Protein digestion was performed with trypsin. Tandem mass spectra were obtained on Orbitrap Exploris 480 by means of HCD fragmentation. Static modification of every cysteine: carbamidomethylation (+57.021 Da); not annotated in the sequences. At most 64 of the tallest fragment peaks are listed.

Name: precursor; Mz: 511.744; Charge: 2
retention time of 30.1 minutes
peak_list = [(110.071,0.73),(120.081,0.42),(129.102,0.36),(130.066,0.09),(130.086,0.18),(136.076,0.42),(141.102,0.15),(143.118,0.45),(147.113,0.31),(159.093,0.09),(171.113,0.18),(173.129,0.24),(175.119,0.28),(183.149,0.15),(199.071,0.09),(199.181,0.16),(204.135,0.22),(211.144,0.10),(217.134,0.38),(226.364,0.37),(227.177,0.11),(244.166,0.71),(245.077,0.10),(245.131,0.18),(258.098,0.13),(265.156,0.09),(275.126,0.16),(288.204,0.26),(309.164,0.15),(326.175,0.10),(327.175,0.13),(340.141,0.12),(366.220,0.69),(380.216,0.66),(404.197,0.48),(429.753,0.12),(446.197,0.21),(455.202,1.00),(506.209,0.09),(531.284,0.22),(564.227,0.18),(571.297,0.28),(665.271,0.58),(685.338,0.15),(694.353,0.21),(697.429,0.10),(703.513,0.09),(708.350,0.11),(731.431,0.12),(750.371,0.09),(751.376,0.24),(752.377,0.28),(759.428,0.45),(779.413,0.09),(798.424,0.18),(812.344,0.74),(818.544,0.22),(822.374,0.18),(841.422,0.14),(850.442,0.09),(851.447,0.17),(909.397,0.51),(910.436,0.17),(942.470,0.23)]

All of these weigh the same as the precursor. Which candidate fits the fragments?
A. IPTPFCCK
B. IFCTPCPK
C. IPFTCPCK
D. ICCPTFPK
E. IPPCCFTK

C

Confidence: 0.99
Peak labels: 455.202 y(7) 2+, 812.344 y(6), 665.271 y(5), 909.397 y(7), 404.197 y(3), 120.081 imm(F), 129.102 y(1)-H2O, 147.113 y(1), 446.197 y(7)-H2O 2+, 130.086 y(1)-NH3, 564.227 y(4), 183.149 a(2), 211.144 b(2), 506.209 internal PFTC